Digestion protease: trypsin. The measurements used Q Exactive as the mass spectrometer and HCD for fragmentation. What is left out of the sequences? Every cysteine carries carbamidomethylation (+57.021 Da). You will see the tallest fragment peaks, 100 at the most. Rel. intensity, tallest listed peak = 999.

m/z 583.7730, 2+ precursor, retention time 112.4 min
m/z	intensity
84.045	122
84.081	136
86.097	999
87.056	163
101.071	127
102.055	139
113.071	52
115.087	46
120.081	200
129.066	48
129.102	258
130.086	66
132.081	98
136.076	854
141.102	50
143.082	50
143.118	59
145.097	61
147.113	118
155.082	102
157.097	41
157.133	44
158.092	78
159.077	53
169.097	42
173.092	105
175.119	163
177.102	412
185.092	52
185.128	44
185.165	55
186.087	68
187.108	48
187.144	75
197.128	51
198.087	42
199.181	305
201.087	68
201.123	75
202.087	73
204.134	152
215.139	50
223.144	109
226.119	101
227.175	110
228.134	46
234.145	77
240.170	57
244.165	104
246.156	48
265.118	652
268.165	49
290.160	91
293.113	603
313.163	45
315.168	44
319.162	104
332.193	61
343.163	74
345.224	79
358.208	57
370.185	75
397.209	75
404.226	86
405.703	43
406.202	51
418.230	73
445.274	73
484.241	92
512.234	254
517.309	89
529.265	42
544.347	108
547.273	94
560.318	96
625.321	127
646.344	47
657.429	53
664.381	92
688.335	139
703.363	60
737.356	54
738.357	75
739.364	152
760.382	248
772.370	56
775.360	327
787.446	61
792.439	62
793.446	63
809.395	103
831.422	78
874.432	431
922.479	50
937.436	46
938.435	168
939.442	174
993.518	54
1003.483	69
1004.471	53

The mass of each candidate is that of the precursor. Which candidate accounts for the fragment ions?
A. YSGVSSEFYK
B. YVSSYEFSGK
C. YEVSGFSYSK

Chosen: C (YEVSGFSYSK).

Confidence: near certain, 99%
Fragment annotation:
136.076	imm(Y)
265.118	a(2)
293.113	b(2)
874.432	y(8)
775.360	y(7)
129.102	y(1)-H2O
120.081	imm(F)
102.055	imm(E)
688.335	y(6)
84.081	imm(K-NH3)
84.045	imm(E-H2O)
147.113	y(1)
484.241	y(4)
234.145	y(2)
397.209	y(3)
1003.483	y(9)
130.086	y(1)-NH3